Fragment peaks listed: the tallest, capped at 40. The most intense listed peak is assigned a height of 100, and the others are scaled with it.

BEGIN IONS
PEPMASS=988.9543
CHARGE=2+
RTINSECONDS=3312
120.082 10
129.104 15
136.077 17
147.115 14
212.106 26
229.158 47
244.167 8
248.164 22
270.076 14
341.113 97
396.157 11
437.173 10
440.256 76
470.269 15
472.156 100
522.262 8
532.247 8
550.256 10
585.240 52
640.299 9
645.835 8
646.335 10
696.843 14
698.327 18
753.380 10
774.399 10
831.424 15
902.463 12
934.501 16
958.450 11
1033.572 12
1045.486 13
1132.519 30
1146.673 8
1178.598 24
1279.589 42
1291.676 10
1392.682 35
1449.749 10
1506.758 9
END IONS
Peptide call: DN[-17.0265]GAMIIFSSHDMNNVTK
Confidence: likely, 70%
Also possible: something else - unlikely, 30%
Neutral mass: 1975.894 Da
Peaks accounted for: [(120.082, "F immonium"), (129.104, "y_1-H2O"), (147.115, "y_1"), (248.164, "y_2"), (270.076, "b_3"), (341.113, "b_4"), (472.156, "b_5"), (585.240, "b_6"), (640.299, "y_11 2+"), (696.843, "y_12 2+"), (698.327, "b_7"), (753.380, "y_13 2+"), (958.450, "y_8"), (1045.486, "y_9"), (1132.519, "y_10"), (1279.589, "y_11"), (1392.682, "y_12")]

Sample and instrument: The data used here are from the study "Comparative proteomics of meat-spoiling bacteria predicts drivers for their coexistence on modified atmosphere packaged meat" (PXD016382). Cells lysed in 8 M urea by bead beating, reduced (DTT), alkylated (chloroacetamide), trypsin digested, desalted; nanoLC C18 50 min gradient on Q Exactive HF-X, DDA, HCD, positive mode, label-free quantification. The enzyme used for digestion was trypsin. Acquisition details: instrument Q Exactive HF-X, fragmentation HCD.